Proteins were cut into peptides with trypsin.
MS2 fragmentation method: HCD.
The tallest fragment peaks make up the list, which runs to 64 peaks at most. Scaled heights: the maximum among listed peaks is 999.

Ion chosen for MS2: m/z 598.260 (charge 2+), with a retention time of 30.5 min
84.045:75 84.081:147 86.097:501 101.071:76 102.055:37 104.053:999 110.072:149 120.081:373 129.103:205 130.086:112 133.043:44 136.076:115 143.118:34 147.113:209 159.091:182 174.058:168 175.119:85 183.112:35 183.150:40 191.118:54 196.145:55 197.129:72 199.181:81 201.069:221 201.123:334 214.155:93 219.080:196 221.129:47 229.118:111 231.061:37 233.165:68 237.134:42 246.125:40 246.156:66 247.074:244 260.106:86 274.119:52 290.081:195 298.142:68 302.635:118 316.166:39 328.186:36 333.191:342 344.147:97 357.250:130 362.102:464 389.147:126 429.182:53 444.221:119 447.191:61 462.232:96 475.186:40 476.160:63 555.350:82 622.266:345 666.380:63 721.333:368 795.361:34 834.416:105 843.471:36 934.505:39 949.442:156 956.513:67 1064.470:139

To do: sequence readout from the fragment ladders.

The precursor at m/z 598.260, charge 2+, has a neutral mass of 1194.505 Da.

The y series goes from the C-terminus, and its starting value is water plus a proton (19.018):
y1 147.113: +128.095 = K
y2 333.191: +186.078 = W
y3 462.232: +129.041 = E
y4 622.266: +160.034 = C(+57.02)
y5 721.333: +99.067 = V
y6 834.416: +113.083 = L/I
y7 949.442: +115.026 = D
y8 1064.470: +115.028 = D
What remains between the final y ion and the whole peptide (MH+)? 131.04 = M

Take a proton (1.007) as the start and read the b series from the N-terminus:
b2 247.074: +246.067 = tentatively D + M, order unknown
b3 362.102: +115.028 = D
b4 475.186: +113.084 = L/I

It matches MDDIVC[Carbamidomethyl]EWK, which is 1194.505 Da by calculation. The mass differences alone cannot distinguish L from I.

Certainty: 99%
Assigned peaks:
104.05 Imm-M
86.10 Imm-L/I
362.10 b3
721.33 y5
622.27 y4
333.19 y2
201.12 int. DI-CO
247.07 b2
147.11 y1
129.10 y1-H2O
219.08 a2
290.08 int. C[Carbamidomethyl]E
159.09 Imm-W
949.44 y7
84.08 Imm-K-NH3
1064.47 y8
389.15 int. VC[Carbamidomethyl]E
444.22 y3-H2O
130.09 y1-NH3
229.12 int. DI
834.42 y6
344.15 int. DDI
462.23 y3
260.11 int. VC[Carbamidomethyl]
84.05 Imm-E-H2O
476.16 int. C[Carbamidomethyl]EW
447.19 a4
133.04 Imm-C(cam)
475.19 b4
316.17 y2-NH3
102.06 Imm-E
231.06 int. DD
328.19 int. DIV